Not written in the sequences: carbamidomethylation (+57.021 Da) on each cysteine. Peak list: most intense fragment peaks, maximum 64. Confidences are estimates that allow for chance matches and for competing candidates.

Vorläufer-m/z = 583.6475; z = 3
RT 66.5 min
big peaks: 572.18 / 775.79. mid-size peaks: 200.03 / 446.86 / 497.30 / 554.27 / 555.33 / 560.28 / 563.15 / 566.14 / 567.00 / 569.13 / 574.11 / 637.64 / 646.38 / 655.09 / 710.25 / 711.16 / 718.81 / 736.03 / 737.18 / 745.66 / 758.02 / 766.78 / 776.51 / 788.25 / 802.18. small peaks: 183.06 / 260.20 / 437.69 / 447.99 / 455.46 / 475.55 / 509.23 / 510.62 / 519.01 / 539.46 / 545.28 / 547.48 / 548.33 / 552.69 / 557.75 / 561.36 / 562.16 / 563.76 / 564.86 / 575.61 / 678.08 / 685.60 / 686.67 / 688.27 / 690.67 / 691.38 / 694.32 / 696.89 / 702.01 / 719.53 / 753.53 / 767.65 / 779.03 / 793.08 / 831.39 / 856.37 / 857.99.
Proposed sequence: AQLQNAIDTALIQAIK and a potassium ion in place of a proton (+37.956 Da), position not fixed by the fragments
Match probability: 0.90
Lower-ranked matches: -
Source protein: 60S ribosomal protein L6, putative (Tb10.26.0560, Q389K1) | Protein positions: 148-163 | Protein's organism: Trypanosoma brucei | Precursor neutral mass: 1747.921 Da
Peak identities:
| m/z | ion |
|---|---|
| 183.06 | b2-NH3 |
| 200.03 | b2 |
| 260.20 | y2 |
| 446.86 | b8++ |
| 554.27 | y5-H2O |
| 555.33 | b5 or y5-NH3 |
| 572.18 | y5 |
| 655.09 | y12++ |
| 685.60 | y6 |
| 718.81 | y13++ |
| 745.66 | b14++ |
| 775.79 | y14++ |
| 802.18 | b15++ |

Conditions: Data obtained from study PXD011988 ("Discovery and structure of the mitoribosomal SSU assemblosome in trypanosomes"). Species: Trypanosoma brucei brucei TREU927. Conditions of this sample: strain: TREU927; material: affinity-purified mitoribosomal small subunit assembly intermediate. The protease here was trypsin. MS/MS acquired on LTQ Orbitrap Elite. Expect fragment mass errors of up to 0.5 m/z.